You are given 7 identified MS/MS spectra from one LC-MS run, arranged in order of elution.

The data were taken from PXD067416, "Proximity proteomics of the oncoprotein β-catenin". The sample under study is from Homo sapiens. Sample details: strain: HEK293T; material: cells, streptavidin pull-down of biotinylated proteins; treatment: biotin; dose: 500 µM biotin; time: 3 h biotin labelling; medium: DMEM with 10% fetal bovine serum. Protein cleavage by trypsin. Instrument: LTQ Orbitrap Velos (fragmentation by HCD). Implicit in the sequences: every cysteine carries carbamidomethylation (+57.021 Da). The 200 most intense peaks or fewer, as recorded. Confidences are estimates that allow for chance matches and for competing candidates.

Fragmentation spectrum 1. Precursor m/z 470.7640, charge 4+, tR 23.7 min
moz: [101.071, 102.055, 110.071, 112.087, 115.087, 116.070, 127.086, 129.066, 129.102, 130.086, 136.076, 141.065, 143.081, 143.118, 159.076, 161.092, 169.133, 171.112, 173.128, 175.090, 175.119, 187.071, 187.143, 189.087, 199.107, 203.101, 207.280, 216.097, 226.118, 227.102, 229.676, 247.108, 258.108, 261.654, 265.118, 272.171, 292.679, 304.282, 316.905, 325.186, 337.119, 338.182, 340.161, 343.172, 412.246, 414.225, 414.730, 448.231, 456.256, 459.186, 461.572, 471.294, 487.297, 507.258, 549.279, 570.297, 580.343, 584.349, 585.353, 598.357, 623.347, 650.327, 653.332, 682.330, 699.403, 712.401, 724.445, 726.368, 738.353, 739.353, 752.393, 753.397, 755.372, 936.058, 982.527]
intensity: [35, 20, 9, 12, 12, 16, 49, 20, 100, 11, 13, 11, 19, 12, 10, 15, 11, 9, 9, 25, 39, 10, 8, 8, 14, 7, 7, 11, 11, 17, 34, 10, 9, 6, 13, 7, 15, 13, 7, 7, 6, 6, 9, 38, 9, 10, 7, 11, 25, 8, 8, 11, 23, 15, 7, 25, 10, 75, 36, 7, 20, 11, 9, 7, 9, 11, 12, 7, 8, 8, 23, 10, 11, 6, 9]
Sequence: AGELKVVNGAAASQPPSKR
How sure: 0.90
Competing matches: -
Protein: Splicing factor 3B subunit 1 (SF3B1, O75533)
Assigned peaks: 101.071 a2, 102.055 immonium E, 112.087 immonium R-NH3, 129.066 b2, 175.119 y1, 258.108 b3, 292.679 y5++, 487.297 y4, 580.343 b6-H2O, 584.349 y5, 585.353 y5 isotope, 598.357 b6, 712.401 y6

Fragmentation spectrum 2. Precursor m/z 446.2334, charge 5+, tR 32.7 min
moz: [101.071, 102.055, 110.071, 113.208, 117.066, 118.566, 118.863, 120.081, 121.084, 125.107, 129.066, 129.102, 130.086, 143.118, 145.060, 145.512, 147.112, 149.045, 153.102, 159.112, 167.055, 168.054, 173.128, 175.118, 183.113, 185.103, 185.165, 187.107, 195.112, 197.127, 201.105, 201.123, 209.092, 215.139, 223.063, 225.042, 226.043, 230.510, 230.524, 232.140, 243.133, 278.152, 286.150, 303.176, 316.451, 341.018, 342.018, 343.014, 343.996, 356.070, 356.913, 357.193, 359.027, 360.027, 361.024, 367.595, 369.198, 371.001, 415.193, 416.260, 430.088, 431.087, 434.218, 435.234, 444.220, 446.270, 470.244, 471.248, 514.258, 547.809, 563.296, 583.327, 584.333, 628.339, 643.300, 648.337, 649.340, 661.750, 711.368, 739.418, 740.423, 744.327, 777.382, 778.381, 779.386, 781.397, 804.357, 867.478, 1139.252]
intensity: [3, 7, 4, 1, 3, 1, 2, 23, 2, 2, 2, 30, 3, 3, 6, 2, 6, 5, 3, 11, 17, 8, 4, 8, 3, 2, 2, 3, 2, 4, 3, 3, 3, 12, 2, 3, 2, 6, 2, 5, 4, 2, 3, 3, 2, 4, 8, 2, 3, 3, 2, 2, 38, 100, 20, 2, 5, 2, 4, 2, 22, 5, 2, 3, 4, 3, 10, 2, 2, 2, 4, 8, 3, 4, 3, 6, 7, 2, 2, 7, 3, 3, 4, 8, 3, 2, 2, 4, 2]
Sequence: ISGGNDKQGFPMKQGVLTHGR
How sure: 0.90
Competing matches: -
Protein: Small ribosomal subunit protein eS6 (RPS6, P62753)
Assigned peaks: 101.071 immonium Q, 110.071 immonium H, 120.081 immonium F, 121.084 immonium F isotope, 173.128 a2, 175.118 y1, 183.113 b2-H2O, 185.103 y3++, 195.112 y5+++, 201.123 b2, 232.140 y2, 369.198 y3, 470.244 y4, 471.248 y4 isotope, 583.327 y5, 584.333 y5 isotope, 739.418 y7, 740.423 y7 isotope, 867.478 y8

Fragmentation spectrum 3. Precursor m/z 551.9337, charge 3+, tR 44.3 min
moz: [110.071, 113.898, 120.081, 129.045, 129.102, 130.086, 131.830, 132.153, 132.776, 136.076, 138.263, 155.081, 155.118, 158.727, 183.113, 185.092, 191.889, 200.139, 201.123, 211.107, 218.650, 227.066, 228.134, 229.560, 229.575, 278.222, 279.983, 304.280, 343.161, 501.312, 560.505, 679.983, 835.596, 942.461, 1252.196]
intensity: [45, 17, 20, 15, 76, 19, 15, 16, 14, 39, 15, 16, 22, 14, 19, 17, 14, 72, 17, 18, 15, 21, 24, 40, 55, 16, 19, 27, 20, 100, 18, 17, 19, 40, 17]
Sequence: NLDPNSAYYDPKTR
How sure: 0.90
Competing matches: -
Protein: Pre-mRNA-splicing factor SLU7 (SLU7, O95391)
Assigned peaks: 136.076 immonium Y, 200.139 a2, 211.107 b2-NH3, 228.134 b2, 343.161 b3, 501.312 y4, 942.461 y7

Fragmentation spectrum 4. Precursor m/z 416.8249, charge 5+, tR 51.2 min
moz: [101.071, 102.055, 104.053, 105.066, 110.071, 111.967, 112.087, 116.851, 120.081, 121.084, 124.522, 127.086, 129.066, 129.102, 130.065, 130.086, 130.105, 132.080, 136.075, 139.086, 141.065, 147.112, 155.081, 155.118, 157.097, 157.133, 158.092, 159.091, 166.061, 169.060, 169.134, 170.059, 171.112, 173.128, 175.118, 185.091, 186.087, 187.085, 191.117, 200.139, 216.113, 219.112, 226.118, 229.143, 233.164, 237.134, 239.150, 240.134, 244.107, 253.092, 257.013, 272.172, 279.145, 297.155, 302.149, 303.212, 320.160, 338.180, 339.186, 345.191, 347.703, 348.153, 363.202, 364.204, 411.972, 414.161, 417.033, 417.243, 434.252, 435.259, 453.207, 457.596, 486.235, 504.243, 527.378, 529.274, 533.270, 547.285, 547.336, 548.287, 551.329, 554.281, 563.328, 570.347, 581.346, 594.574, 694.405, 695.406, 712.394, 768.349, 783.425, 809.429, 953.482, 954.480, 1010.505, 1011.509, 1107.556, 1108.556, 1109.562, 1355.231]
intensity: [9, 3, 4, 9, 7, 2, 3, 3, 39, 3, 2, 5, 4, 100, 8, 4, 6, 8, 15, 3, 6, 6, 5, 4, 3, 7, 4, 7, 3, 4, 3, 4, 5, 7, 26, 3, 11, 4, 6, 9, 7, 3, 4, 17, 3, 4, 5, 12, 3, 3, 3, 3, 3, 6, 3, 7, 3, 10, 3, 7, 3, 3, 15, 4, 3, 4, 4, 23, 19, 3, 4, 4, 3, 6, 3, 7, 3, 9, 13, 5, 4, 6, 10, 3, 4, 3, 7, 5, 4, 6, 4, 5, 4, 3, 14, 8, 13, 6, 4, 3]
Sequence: AKYPSLGQKPGGSDFLMKR
How sure: 0.99
Competing matches: -
Protein: Alpha-endosulfine (ENSA, O43768)
Assigned peaks: 101.071 immonium Q, 104.053 immonium M, 112.087 immonium R-NH3, 120.081 immonium F, 121.084 immonium F isotope, 136.075 immonium Y, 158.092 y1-NH3, 175.118 y1, 200.139 b2, 303.212 y2, 345.191 b3-H2O, 347.703 y5++, 348.153 internal YPS, 363.202 b3, 364.204 b3 isotope, 414.161 internal PGGSD, 434.252 y3, 435.259 y3 isotope, 529.274 b5-H2O, 547.285 b5, 547.336 y4, 548.287 b5 isotope, 554.281 y10++, 694.405 y5, 695.406 y5 isotope, 809.429 y6, 953.482 y8, 954.480 y8 isotope, 1010.505 y9, 1011.509 y9 isotope, 1107.556 y10, 1108.556 y10 isotope, 1109.562 y10 2nd isotope

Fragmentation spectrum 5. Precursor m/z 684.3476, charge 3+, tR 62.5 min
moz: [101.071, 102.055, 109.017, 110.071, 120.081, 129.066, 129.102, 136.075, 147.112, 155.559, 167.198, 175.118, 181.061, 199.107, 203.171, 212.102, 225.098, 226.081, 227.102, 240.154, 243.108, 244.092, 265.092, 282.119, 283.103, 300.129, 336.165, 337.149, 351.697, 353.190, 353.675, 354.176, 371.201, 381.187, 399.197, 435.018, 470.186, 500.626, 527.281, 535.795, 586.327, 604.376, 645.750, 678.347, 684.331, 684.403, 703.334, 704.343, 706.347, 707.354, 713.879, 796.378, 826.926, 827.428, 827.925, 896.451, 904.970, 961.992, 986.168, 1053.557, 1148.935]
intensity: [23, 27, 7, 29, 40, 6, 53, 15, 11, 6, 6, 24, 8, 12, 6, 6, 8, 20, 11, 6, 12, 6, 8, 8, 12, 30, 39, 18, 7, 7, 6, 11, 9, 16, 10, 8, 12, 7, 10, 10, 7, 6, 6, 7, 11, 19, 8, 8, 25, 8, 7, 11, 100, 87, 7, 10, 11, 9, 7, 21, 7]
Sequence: QNGVPEENLPPIRNGNFR
How sure: 0.90
Competing matches: -
Protein: RNA polymerase II-associated protein 3 (RPAP3, Q9H6T3)
Assigned peaks: 101.071 a1, 102.055 immonium E, 120.081 immonium F, 175.118 y1, 199.107 internal PE-CO, 225.098 b2-H2O, 226.081 b2-NH3, 227.102 internal PE, 243.108 b2, 244.092 internal EN, 282.119 b3-H2O, 283.103 b3-NH3, 300.129 b3, 371.201 a4, 381.187 b4-H2O, 399.197 b4, 470.186 internal PEEN, 527.281 y9-NH3++, 535.795 y9++, 678.347 precursor-H2O+++, 713.879 y12++, 826.926 y14++, 827.428 y14++ isotope, 827.925 y14++ 2nd isotope, 896.451 y16-NH3++, 904.970 y16++, 961.992 y17++, 1053.557 y9-NH3

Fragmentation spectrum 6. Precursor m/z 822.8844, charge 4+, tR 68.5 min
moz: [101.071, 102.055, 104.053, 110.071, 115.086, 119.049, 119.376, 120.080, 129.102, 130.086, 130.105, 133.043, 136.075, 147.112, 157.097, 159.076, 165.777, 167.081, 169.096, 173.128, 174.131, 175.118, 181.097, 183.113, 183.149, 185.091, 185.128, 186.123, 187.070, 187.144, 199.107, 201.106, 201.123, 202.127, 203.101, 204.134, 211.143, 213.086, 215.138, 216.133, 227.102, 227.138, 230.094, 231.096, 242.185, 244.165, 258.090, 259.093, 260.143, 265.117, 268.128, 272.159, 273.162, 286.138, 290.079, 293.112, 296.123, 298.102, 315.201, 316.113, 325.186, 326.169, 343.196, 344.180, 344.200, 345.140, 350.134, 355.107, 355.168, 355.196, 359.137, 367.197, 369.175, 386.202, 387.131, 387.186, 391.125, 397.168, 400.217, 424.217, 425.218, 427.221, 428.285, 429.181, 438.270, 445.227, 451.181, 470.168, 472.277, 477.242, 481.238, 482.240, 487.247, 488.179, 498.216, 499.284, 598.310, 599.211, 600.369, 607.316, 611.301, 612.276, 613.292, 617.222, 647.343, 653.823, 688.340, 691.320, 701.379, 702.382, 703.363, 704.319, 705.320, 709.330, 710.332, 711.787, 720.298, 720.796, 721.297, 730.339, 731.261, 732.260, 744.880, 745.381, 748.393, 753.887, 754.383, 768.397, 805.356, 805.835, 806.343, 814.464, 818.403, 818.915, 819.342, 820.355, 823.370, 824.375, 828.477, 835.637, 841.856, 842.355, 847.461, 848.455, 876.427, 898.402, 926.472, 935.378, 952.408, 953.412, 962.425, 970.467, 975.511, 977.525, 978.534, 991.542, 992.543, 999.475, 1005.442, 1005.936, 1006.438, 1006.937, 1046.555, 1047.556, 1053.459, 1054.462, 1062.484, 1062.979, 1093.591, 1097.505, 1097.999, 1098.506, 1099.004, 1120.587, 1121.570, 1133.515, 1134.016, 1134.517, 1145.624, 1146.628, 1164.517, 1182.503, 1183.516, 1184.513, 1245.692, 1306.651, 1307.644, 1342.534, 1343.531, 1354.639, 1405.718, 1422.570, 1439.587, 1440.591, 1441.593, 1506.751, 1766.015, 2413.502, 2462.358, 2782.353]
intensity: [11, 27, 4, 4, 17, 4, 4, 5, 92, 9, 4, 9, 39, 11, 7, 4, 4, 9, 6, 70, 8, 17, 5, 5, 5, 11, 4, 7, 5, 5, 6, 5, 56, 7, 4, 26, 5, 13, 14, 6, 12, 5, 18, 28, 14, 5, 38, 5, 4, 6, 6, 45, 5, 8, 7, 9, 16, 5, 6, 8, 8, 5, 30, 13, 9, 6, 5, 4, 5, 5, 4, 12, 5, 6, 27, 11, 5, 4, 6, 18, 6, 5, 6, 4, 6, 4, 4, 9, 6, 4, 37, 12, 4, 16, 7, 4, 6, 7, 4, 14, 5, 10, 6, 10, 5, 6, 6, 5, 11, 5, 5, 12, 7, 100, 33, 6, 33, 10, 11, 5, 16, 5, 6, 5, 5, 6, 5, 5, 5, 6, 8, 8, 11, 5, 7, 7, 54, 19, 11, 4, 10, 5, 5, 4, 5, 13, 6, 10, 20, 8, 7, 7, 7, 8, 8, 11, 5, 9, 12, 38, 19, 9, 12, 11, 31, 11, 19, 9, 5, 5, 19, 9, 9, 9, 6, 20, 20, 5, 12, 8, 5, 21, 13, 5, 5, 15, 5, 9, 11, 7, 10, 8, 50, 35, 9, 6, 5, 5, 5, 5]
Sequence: IKETKEVYEGEVTELTPCETENPMGGYGK
How sure: 0.99
Competing matches: -
Protein: RuvB-like 1 (RUVBL1, Q9Y265)
Assigned peaks: 102.055 immonium E, 104.053 immonium M, 129.102 y1-H2O, 130.086 y1-NH3, 130.105 y1-H2O isotope, 133.043 immonium C(cam), 136.075 immonium Y, 147.112 y1, 186.123 y2-H2O, 204.134 y2, 242.185 b2, 268.128 internal GEV-H2O, 286.138 internal GEV, 298.102 internal EGE-H2O, 316.113 internal EGE, 326.169 internal TEL-H2O, 344.180 internal TEL, 345.140 internal TEN, 350.134 internal YEG, 355.168 y7++, 359.137 internal TPC, 367.197 y3, 387.131 internal PCE, 387.186 internal GEVT, 391.125 internal CET, 424.217 y4, 425.218 y4 isotope, 445.227 internal TELT, 472.277 b4, 481.238 y5, 482.240 y5 isotope, 488.179 internal TPCE, 600.369 b5, 612.276 y6, 617.222 internal PCETE, 653.823 b11++, 703.363 b12++, 709.330 y7, 710.332 y7 isotope, 711.787 y13-NH3++, 720.298 y13++, 720.796 y13++ isotope, 721.297 y13++ 2nd isotope, 731.261 internal PCETEN, 732.260 internal PCETEN isotope, 744.880 b13-H2O++, 745.381 b13-H2O++ isotope, 753.887 b13++, 754.383 b13++ isotope, 806.343 y8-NH3, 818.403 b14++, 828.477 b7, 935.378 y9-NH3, 952.408 y9, 953.412 y9 isotope, 991.542 b8, 992.543 b8 isotope, 1053.459 y10, 1054.462 y10 isotope, 1120.587 b9, 1182.503 y11, 1183.516 y11 isotope, 1184.513 y11 2nd isotope, 1306.651 b11, 1307.644 b11 isotope, 1342.534 y12, 1343.531 y12 isotope, 1405.718 b12, 1422.570 y13-NH3, 1439.587 y13, 1440.591 y13 isotope, 1441.593 y13 2nd isotope, 1506.751 b13

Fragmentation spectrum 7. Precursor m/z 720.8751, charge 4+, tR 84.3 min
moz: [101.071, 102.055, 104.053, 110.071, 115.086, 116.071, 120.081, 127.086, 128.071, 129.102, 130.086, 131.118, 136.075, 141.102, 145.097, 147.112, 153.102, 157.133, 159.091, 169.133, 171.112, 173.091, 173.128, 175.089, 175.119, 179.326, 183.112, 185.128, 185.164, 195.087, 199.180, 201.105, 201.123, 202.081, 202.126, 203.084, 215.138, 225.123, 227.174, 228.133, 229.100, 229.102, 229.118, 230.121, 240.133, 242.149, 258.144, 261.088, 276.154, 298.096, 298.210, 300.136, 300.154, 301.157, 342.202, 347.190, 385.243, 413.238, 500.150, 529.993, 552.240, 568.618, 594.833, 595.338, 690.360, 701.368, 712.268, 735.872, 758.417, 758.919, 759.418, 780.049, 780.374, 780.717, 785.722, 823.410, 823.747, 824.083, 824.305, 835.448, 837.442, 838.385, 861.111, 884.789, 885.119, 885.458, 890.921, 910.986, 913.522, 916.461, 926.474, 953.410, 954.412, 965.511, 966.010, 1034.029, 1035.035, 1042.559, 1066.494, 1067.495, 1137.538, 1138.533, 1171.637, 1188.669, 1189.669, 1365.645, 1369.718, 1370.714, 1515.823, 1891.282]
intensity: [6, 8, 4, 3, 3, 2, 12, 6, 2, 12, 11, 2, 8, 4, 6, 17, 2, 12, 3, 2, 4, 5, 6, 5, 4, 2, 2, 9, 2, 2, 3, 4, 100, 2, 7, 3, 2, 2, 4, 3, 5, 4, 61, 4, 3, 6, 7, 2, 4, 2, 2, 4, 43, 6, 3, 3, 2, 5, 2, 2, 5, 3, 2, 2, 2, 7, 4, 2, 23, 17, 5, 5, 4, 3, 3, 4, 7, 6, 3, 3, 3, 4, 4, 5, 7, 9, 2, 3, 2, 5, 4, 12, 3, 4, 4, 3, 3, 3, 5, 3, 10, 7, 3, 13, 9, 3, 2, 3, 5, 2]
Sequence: DLAILQCHGELDPMVPVRFGALTAEK
How sure: 0.90
Competing matches: -
Protein: Acyl-protein thioesterase 2 (LYPLA2, O95372)
Assigned peaks: 101.071 immonium Q, 102.055 immonium E, 104.053 immonium M, 110.071 immonium H, 120.081 immonium F, 129.102 y1-H2O, 130.086 y1-NH3, 145.097 internal TA-CO, 147.112 y1, 157.133 internal LA-CO, 173.091 internal TA, 185.128 internal LA, 195.087 internal HG, 199.180 internal IL-CO, 201.105 internal PM-CO, 201.123 a2, 202.126 a2 isotope, 215.138 internal LT, 227.174 internal IL, 229.100 internal PM, 229.118 b2, 230.121 b2 isotope, 242.149 internal LQ, 258.144 y2-H2O, 276.154 y2, 298.096 internal CH, 298.210 internal LAI, 300.154 b3, 301.157 b3 isotope, 347.190 y3, 385.243 a4, 413.238 b4, 594.833 y11++, 595.338 y11++ isotope, 758.417 y14++, 758.919 y14++ isotope, 759.418 y14++ 2nd isotope, 785.722 y21+++, 823.410 y22+++, 823.747 y22+++ isotope, 824.083 y22+++ 2nd isotope, 838.385 b15-NH3++, 861.111 y23+++, 884.789 y24+++, 885.119 y24+++ isotope, 885.458 y24+++ 2nd isotope, 965.511 y18++, 966.010 y18++ isotope, 1034.029 y19++, 1137.538 b10, 1138.533 b10 isotope, 1171.637 y11-NH3, 1188.669 y11, 1189.669 y11 isotope, 1365.645 b12, 1515.823 y14